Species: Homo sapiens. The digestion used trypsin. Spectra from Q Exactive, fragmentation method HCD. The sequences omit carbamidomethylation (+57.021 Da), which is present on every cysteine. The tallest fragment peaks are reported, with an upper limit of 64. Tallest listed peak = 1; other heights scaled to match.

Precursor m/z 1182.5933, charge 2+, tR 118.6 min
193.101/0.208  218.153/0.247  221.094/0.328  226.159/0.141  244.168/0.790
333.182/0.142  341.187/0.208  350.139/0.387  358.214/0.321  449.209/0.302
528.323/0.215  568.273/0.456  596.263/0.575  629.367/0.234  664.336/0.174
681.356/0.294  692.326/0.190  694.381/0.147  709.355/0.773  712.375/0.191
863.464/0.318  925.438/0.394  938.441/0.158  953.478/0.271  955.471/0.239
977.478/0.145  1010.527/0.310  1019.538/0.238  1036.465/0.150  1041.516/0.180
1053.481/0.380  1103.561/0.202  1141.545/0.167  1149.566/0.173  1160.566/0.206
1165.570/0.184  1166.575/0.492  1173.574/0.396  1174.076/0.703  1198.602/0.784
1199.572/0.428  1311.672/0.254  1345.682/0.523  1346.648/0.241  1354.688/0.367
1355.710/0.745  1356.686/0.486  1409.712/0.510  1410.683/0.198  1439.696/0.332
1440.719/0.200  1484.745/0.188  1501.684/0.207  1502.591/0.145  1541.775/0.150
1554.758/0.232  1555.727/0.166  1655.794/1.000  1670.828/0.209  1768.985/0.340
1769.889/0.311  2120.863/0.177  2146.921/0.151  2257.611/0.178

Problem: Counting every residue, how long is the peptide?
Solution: The peptide has 21 residues.

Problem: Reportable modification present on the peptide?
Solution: No.

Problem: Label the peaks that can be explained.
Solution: 226.16 = y2-H2O, 244.17 = y2, 341.19 = y3-NH3, 358.21 = y3, 528.32 = y5, 596.26 = b5, 629.37 = y6, 681.36 = a6, 692.33 = b6-NH3, 709.36 = b6, 863.46 = y8, 925.44 = b8, 938.44 = b17-H2O++, 953.48 = y17++, 1010.53 = y9, 1036.47 = b9-NH3, 1053.48 = b9, 1103.56 = y19++, 1166.58 = b10, 1173.57 = parent-H2O++, 1174.08 = parent-NH3++, 1198.60 = y11, 1311.67 = y12, 1501.68 = b13, 1554.76 = y14, 1655.79 = y15

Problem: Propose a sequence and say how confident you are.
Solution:
#1 GTWNHITDQIGMFSFTGLNPK [0.99]

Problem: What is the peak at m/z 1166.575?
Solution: It is b10 at m/z 1166.575: the first 10 residues (GTWNHITDQI), charge 1+.

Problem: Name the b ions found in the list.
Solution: b5, b6, b8, b9, b10 and b13.

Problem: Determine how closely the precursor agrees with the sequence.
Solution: Using the theoretical m/z of 1182.5757, one obtains an error of +14.9 ppm.